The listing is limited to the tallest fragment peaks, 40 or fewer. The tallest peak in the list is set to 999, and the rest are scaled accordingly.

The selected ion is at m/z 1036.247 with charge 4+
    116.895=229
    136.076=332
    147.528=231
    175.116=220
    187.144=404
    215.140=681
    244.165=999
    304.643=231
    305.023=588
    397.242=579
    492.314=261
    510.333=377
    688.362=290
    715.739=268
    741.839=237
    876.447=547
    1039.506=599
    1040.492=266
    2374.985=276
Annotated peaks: 244.165 is y2+; 688.362 is y7+; 876.447 is y9+; 1039.506 is y10+; 215.140 is b2+; 397.242 is b4-H2O+; 510.333 is b5-H2O+; 187.144 is a2+; 136.076 is Y immonium
Leading candidate: TILSLPLDENDEENPETAVTAENLAYM[Oxidation]IYTSGTTGQPK
Probability correct: 60%
Precursor neutral mass: 4140.959 Da

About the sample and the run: organism=Bacillus subtilis subsp. subtilis str. 168. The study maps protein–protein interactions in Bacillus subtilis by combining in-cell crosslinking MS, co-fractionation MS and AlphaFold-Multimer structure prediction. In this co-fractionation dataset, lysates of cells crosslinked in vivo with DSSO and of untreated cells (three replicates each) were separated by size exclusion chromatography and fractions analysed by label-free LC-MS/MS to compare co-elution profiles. Experimental condition: strain: 168. Proteins were digested with trypsin. Note that the instrument was Q Exactive.